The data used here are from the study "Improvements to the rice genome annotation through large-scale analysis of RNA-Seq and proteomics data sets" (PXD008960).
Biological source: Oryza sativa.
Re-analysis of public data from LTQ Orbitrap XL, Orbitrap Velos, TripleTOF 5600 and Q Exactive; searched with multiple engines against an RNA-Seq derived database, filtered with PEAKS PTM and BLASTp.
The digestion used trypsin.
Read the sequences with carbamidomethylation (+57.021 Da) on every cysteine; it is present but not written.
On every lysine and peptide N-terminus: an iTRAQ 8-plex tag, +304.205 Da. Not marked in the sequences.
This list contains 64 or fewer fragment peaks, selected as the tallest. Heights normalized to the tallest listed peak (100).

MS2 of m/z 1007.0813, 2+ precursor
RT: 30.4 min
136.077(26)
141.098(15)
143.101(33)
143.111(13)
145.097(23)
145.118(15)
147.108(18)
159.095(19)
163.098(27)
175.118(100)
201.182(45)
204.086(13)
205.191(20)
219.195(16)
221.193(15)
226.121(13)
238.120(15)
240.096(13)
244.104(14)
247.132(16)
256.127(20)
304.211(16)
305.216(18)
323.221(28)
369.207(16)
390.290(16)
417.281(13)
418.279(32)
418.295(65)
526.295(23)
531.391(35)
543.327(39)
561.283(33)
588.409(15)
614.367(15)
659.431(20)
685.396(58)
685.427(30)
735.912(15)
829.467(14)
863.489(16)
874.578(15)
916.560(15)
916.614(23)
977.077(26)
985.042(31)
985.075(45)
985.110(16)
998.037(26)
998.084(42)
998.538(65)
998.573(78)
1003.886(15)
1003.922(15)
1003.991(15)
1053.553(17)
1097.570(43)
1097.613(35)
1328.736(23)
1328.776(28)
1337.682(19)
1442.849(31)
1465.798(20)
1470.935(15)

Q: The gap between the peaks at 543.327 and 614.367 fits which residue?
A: The gap comes to 71.040. The residue that fits is alanine (A), residue mass 71.037.

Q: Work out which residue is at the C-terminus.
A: Arginine, i.e. R.

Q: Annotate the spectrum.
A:
- 175.12: y1
- 998.57: parent-NH3²⁺
- 418.30: b1
- 685.40: y7
- 1097.57: y10
- 998.08: parent-H2O²⁺
- 543.33: y5
- 531.39: b2
- 1328.78: b9
- 526.30: y5-NH3
- 659.43: b4
- 1337.68: y12-NH3
- 305.22: cleaved tag
- 863.49: b14²⁺
- 735.91: b11²⁺
- 588.41: b3
- 614.37: y6

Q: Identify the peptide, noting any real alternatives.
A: IIGATRPWEAAPGTIR [99%]

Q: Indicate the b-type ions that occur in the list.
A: b1, b2, b3, b4, b9, b11 and b14.

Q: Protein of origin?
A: Nucleoside diphosphate kinase 1 (NDKR, Q07661), residues 87 to 102 (shared; other genes: 1).